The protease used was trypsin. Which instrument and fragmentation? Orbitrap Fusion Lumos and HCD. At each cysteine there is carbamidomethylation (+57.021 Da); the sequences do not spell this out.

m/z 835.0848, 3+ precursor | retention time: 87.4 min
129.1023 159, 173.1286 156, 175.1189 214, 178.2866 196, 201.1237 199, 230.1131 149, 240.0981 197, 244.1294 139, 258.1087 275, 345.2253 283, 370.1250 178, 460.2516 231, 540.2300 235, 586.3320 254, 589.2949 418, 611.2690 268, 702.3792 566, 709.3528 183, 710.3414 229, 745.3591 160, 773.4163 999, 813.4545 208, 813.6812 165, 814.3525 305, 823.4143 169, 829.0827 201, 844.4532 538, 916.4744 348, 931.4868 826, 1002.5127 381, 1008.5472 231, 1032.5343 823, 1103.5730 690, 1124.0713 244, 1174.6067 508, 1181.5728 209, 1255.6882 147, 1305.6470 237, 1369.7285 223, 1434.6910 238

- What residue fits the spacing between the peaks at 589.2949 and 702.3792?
  The match is leucine or isoleucine (L/I): gap 113.0843, residue mass 113.0841.

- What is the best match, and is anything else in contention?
  QEELGAVVDKEMAATSAAIEDAVR [99%]

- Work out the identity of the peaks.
  175.12 → y1 +R
345.23 → y3 +AV
460.25 → y4 +D
589.29 → y5 +E
702.38 → y6 +I
773.42 → y7 +A
844.45 → y8 +A
931.49 → y9 +S
1032.53 → y10 +T
1103.57 → y11 +A
1174.61 → y12 +A
1305.65 → y13 +M
1434.69 → y14 +E
1002.51 → y20++
258.11 → b2 +QE
240.10 → b2-H2O
370.13 → b3-NH3
540.23 → b5-NH3
611.27 → b6-NH3
709.35 → b7-H2O
710.34 → b7-NH3
1181.57 → b11-NH3
230.11 → a2
829.08 → parent-H2O+++
244.13 → int(DK)

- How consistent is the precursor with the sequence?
  Error +2.2 ppm vs. calculated m/z 835.0830.

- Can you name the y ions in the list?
  y1, y3, y4, y5, y6, y7, y8, y9, y10, y11, y12, y13, y14 and y20.

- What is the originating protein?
  Huntingtin-interacting protein 1-related protein (HIP1R, O75146), residues 776 to 799.